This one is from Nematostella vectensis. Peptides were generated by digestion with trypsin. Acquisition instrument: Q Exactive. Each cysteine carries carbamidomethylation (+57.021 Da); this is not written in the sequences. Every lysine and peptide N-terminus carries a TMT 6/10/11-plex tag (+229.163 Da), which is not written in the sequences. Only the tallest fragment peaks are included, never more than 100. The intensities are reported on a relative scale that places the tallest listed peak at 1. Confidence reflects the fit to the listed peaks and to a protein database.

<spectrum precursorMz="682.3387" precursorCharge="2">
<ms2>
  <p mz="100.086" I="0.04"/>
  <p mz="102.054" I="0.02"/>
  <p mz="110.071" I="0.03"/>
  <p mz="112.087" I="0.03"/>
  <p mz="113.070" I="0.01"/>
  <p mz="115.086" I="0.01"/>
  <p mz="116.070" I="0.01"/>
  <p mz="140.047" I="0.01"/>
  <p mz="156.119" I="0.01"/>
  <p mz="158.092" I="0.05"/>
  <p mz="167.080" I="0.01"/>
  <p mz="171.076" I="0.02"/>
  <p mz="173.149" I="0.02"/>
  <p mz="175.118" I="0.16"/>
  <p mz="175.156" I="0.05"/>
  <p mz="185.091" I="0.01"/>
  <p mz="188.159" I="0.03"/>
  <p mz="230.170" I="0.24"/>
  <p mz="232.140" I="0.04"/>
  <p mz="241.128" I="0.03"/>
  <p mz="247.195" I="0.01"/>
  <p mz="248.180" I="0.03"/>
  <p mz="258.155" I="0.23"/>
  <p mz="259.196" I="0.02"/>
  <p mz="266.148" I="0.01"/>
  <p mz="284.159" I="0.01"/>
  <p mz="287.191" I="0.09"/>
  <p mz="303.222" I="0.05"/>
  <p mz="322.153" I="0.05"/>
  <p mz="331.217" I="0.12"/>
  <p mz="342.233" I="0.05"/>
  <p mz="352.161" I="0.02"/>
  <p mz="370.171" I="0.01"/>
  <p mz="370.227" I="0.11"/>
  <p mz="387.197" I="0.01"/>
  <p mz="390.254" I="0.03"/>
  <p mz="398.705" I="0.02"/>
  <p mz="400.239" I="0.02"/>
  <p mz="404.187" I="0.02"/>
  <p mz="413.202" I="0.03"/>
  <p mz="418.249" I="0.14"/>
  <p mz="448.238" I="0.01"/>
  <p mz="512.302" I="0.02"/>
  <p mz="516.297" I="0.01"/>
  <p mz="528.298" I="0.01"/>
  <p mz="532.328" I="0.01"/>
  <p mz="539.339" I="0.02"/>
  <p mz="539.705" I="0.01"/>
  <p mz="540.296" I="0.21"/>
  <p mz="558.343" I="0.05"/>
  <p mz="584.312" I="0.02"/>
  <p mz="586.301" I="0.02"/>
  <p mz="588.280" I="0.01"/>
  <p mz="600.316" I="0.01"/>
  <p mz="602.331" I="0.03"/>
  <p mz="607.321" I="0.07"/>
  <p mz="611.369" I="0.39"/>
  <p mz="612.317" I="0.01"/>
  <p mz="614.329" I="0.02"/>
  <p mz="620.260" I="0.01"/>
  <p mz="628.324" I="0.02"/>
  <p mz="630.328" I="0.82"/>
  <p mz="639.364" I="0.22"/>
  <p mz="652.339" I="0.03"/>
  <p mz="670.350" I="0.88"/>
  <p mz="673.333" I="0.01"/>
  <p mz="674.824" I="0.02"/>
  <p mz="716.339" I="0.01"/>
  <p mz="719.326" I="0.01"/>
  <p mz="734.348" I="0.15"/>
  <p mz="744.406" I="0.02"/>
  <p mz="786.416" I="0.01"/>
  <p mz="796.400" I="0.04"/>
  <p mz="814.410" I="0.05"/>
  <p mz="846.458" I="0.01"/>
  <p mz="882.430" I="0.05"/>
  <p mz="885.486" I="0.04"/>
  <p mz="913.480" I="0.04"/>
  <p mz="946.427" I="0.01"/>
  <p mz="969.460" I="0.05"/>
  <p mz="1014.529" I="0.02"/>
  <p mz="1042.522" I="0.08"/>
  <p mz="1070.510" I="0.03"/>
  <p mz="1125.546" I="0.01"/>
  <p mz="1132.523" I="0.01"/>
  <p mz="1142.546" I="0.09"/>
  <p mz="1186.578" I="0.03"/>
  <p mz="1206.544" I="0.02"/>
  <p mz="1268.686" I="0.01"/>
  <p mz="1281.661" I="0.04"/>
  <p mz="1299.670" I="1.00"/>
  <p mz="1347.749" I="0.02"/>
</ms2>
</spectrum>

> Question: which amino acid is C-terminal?
Arginine, symbol R.

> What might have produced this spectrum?
* TSPDPSVEM(ox)R (almost certain)

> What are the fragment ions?
670.350 y6-CH4SO, 630.328 b4, 230.170 tag ion, 258.155 y2-CH4SO, 175.118 y1, 734.348 y6, 418.249 b2, 331.217 b1, 1042.522 b8, 814.410 b6, 882.430 y8-CH4SO, 322.153 y2, 303.222 a1, 969.460 y9-CH4SO, 158.092 y1-NH3, 913.480 b7, 796.400 b6-H2O, 885.486 a7, 390.254 a2, 413.202 PSVE internal, 112.087 imm R-NH3, 602.331 a4, 1014.529 a8, 400.239 b2-H2O, 102.054 imm E, 612.317 b4-H2O, 673.333 precursor-H2O^2, 786.416 a6, 716.339 y6-H2O, 284.159 PSV internal, 946.427 y8, 387.197 y3-CH4SO, 266.148 PSV-H2O internal

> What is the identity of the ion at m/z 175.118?
At m/z 175.118: y1, corresponding to the last residue (R), charge 1+.